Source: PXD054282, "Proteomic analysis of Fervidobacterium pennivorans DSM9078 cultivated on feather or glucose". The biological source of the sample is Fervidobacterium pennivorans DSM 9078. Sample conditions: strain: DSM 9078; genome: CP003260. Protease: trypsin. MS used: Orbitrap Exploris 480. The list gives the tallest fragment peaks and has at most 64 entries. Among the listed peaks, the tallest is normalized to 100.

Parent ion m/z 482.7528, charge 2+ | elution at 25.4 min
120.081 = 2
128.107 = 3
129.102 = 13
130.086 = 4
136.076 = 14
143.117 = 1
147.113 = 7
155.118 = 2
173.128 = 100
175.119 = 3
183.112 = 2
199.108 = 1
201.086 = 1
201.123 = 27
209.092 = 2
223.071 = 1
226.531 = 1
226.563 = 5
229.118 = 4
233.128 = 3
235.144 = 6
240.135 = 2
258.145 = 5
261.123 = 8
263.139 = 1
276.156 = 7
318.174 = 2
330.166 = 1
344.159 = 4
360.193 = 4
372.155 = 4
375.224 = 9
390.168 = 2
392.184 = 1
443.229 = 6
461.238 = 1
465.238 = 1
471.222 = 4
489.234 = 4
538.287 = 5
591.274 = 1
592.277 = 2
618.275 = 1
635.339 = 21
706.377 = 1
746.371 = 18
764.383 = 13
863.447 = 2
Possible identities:
1. TVEPYVEK (confidence 99%)
Modified residues: none
Elemental formula: C44H69N9O15
Theoretical neutral mass: 963.4913 Da
Intensity explained: 86%
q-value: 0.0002
Source protein: Glycosyltransferase (Ferpe_0109, H9U9S8)
Protein positions: 156-163
Taxon: Fervidobacterium pennivorans
Precursor neutral mass: 963.491 Da
Order taken from the database: none
Matched peaks:
147.113,y1
276.156,y2
375.224,y3
538.287,y4
635.339,y5
318.174,y5++
764.383,y6
863.447,y7
201.123,b2
330.166,b3
129.102,y1-H2O
130.086,y1-NH3
258.145,y2-H2O
746.371,y6-H2O
183.112,b2-H2O
173.128,a2
229.118,internal-VE
233.128,internal-PY-CO
235.144,internal-YV-CO
261.123,internal-PY
263.139,internal-YV
360.193,internal-PYV
372.155,internal-EPY-H2O
390.168,internal-EPY
392.184,internal-YVE
489.234,internal-VEPY
136.076,Y immonium